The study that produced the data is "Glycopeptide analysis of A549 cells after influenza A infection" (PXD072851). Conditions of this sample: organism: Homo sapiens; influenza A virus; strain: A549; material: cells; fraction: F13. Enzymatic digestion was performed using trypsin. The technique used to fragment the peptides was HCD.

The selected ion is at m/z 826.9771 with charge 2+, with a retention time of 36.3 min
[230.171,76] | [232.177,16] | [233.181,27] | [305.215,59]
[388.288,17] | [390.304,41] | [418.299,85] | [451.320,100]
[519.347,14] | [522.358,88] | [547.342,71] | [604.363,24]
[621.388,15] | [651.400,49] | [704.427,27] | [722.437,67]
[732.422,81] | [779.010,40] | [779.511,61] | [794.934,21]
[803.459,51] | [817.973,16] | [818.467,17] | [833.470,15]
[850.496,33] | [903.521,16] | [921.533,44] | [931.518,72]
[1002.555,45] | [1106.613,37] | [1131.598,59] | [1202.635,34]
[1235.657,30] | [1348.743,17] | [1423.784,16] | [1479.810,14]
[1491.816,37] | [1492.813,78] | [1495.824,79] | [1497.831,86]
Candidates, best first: {"(+304.21)-LEGQAQAEAK(+304.21)": "near certain, 99%"}
Mods: a TMTpro tag on the N-terminus and a TMTpro tag on K10 | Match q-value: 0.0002 | Protein's organism: Homo sapiens | Measured neutral mass: 1651.940 Da | Order not fixed by the main ion series: none
What each peak is: y1 451.320; y2 522.358; y3 651.400; y4 722.437; y5 850.496; y6 921.533; y8 1106.613; y9 1235.657; b1 418.299; b2 547.342; b3 604.363; b4 732.422; b5 803.459; b6 931.518; b7 1002.555; b8 1131.598; b9 1202.635; y4-H2O 704.427; y5-NH3 833.470; y6-H2O 903.521; a1 390.304; a2 519.347; p-H2O²⁺ 817.973; p-NH3²⁺ 818.467; intact tag 305.215